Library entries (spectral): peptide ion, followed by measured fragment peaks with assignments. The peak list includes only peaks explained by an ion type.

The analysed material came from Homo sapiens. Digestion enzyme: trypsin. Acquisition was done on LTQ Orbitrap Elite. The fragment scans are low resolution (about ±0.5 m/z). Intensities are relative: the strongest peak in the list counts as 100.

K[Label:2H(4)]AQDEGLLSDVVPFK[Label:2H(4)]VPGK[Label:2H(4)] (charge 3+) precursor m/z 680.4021
818.91 | 100 (b15(2+)); 780.51 | 76 (y7); 918.82 | 40 (y17(2+)); 781.53 | 32 (y7 isotope); 868.29 | 31 (b16(2+)); 390.97 | 27 (y7(2+)); 1061.54 | 22 (b10); 531.47 | 18 (b10(2+));
1160.58 | 16 (b11); 580.77 | 15 (b11(2+)); 1161.70 | 15 (b11 isotope); 1062.56 | 14 (b10 isotope); 1259.71 | 14 (b12); 746.43 | 13 (b7); 305.15 | 10 (y3); 953.91 | 10 (y18(2+));
859.47 | 9 (b8); 879.55 | 9 (y8); 440.43 | 8 (y8(2+)); 1260.76 | 7 (b12 isotope)
ID confidence: almost certain

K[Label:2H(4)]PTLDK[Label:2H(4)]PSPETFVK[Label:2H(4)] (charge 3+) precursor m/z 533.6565
734.15 | 100 (y13(2+)); 724.54 | 22 (y6); 454.80 | 16 (y8(2+)); 520.92 | 15 (y9(2+)); 685.50 | 15 (y12(2+)); 676.51 | 10 (y12-H2O(2+)); 635.11 | 9 (y11(2+)); 908.59 | 9 (y8);
559.33 | 9 (b5); 438.56 | 6 (b8(2+)); 362.88 | 6 (y6(2+)); 230.06 | 5 (b2); 427.29 | 5 (b4-NH3); 592.84 | 4 (b11-H2O(2+)); 909.57 | 3 (y8 isotope)
ID confidence: almost certain

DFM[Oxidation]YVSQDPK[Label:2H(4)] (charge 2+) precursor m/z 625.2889
578.27 | 100 (y5); 840.38 | 65 (y7); 494.15 | 61 (y8(2+)); 672.28 | 57 (b5); 616.12 | 49 (prec-H2O(2+)); 677.39 | 37 (y6); 573.15 | 32 (b4); 410.11 | 23 (b3);
1002.26 | 21 (b8); 491.28 | 21 (y4); 248.11 | 20 (y2); 987.45 | 17 (y8); 567.75 | 14 (y9(2+)); 759.25 | 13 (b6); 363.17 | 13 (y3); 887.33 | 10 (b7);
654.30 | 9 (b5-H2O); 545.29 | 8 (a4); 235.05 | 6 (a2); 841.40 | 6 (y7 isotope); 741.28 | 6 (b6-H2O); 392.07 | 6 (b3-H2O); 673.20 | 6 (b5 isotope); 984.37 | 5 (b8-H2O);
869.25 | 5 (b7-H2O)
ID confidence: almost certain

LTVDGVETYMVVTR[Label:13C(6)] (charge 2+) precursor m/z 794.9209
1004.61 | 100 (y8); 875.57 | 39 (y7); 1160.67 | 33 (y10); 785.80 | 32 (prec-H2O(2+)); 774.58 | 30 (y6); 1275.75 | 29 (y11); 611.40 | 21 (y5); 567.36 | 20 (b6-H2O);
687.92 | 17 (y12(2+)); 381.23 | 15 (y3); 1103.72 | 13 (y9); 480.32 | 12 (y4); 1374.82 | 11 (y12); 1005.76 | 10 (y8 isotope); 585.32 | 9 (b6); 429.37 | 7 (b4);
986.66 | 7 (y8-H2O); 1190.71 | 7 (b11-H2O); 1091.57 | 6 (b10-H2O); 960.53 | 6 (b9-H2O); 1307.61 | 6 (b12); 282.17 | 6 (y2); 1208.72 | 6 (b11); 468.40 | 6 (b5-H2O)
ID confidence: almost certain

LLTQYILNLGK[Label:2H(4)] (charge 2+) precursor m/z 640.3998
631.35 | 100 (prec-H2O(2+)); 527.27 | 30 (y9(2+)); 1053.63 | 25 (y9); 824.49 | 19 (y7); 518.26 | 15 (y9-H2O(2+)); 435.26 | 13 (y4); 548.34 | 12 (y5); 952.51 | 10 (y8);
531.46 | 7 (y5-NH3); 227.04 | 5 (b2); 1072.63 | 4 (b9)
ID confidence: almost certain

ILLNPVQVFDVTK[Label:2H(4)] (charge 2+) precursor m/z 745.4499
1036.61 | 100 (y9); 1150.61 | 37 (y10); 518.77 | 22 (y9(2+)); 1263.68 | 19 (y11); 632.35 | 17 (b6-H2O or y11(2+)); 712.57 | 14 (y6); 454.26 | 13 (b4); 1037.61 | 13 (y9 isotope);
575.91 | 11 (y10(2+)); 840.50 | 10 (y7); 613.35 | 10 (y5); 466.26 | 7 (y4); 1151.76 | 7 (y10 isotope); 227.07 | 7 (b2); 860.49 | 6 (b8-NH3); 340.22 | 5 (b3);
736.52 | 5 (prec-H2O(2+)); 877.49 | 5 (b8); 688.96 | 5 (y12(2+)); 1024.66 | 4 (b9); 939.55 | 4 (y8); 761.44 | 4 (b7-NH3); 778.39 | 4 (b7); 1264.71 | 4 (y11 isotope);
650.47 | 3 (b6)
ID confidence: almost certain